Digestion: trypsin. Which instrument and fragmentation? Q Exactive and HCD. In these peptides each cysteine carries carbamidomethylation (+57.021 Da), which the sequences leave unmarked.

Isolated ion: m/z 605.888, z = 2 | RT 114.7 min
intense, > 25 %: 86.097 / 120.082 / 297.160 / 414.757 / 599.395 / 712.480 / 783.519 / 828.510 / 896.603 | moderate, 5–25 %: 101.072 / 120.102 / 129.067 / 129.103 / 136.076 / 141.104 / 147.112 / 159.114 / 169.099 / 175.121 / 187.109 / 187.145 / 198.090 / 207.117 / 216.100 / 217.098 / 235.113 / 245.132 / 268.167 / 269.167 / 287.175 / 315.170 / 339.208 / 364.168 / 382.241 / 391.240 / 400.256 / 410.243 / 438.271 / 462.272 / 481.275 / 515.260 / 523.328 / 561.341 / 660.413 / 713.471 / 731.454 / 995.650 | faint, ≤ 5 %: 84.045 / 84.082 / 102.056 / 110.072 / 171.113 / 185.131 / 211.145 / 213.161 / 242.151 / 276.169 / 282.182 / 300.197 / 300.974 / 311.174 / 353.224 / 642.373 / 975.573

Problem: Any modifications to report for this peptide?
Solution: Nope.

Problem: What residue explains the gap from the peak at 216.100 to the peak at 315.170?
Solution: The spacing comes out at 99.070. That corresponds to valine (V), residue mass 99.068.

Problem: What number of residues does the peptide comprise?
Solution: Peptide length = 12 residues.

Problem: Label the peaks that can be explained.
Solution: 175.121 (y1 +R), 276.169 (y2 +T), 599.395 (y5 +PLL), 712.480 (y6 +L), 783.519 (y7 +A), 896.603 (y8 +L), 129.067 (b2 +GA), 216.100 (b3 +S), 315.170 (b4 +V), 198.090 (b3-H2O), 297.160 (b4-H2O), 410.243 (b5-H2O), 101.072 (a2), 287.175 (a4), 159.114 (int SV-CO), 169.099 (int SV-H2O), 185.131 (int LA), 187.109 (int SV), 211.145 (int LP), 213.161 (int VL), 282.182 (int ALP), 300.197 (int SVL), 86.097 (imm L/I)

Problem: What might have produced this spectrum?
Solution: GASVLALPLLTR, very strong

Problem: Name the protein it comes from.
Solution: Protein-S-isoprenylcysteine O-methyltransferase (ICMT, O60725), residues 24 to 35.

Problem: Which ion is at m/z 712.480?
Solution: The peak at m/z 712.480 comes from y6, that is, the last 6 residues (LPLLTR), charge 1+.

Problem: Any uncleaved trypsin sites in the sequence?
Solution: Zero missed sites.